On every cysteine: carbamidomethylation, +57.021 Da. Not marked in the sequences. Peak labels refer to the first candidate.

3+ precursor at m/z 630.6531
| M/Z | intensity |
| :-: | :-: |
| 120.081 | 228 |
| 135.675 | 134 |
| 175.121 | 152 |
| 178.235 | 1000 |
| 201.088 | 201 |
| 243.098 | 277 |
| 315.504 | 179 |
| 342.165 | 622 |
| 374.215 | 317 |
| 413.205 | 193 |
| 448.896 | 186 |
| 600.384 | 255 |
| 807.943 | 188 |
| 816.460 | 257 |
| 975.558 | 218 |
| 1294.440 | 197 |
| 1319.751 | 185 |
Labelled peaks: 342.17 -> b3, 374.22 -> y4, 243.10 -> b2, 816.46 -> y8, 600.38 -> y6, 201.09 -> internal-AE, 413.21 -> b4, 175.12 -> y1
What it could be: {"(+42.01)-AEVAEVSTSSASELLAAGR": "90%"}
Mods: acetylation on the N-terminus
Precursor mass error: -0.2 ppm
Bonds covered: 7 of 18
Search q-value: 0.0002
Precursor neutral mass: 1888.937 Da
Order not shown by the fragments: A1-E2, E5-A11, S12-E13, A16-G18

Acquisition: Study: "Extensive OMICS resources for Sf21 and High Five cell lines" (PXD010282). The study's record names Spodoptera frugiperda and Trichoplusia ni. Sample conditions: strain: High Five; material: cells; extract: tryptic peptides, high pH reversed-phase prefractionated; method: MaxQuant Andromeda peak list, HCD FTMS. The proteins underwent trypsin digestion. Charge deconvolution was applied to those fragments whose charge was readable.